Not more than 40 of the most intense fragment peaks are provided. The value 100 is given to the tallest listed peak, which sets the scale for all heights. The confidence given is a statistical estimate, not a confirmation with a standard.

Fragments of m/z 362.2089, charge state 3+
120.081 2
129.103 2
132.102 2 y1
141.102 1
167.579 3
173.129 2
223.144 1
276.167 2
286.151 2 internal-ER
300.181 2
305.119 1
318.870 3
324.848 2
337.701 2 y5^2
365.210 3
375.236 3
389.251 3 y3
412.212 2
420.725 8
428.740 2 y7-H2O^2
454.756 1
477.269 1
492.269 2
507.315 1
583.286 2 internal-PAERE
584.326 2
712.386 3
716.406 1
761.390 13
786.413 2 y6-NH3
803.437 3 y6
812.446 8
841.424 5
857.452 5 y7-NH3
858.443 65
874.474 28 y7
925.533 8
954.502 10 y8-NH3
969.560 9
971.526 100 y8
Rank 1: IPAERETRL
Assignment confidence: very high
Competing matches: none found
Modifications: none
Formula: C46H81N15O15
Calculated mass: 1083.6037 Da
Error: +1.1 ppm
Intensity explained: 51%
Cleavages seen: 6 of 8
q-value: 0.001
Protein's organism: Homo sapiens
Residues whose order the peaks leave open: R5-E6, T7-R8

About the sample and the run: Sample organism: Homo sapiens. Sample details: material: primary tumor tissue (colon); clinical group: colorectal adenocarcinoma; extract: HLA class I peptides (W6/32 immunoprecipitation). No protease digestion was performed before the peptides were measured. Instrument | Orbitrap Ascend.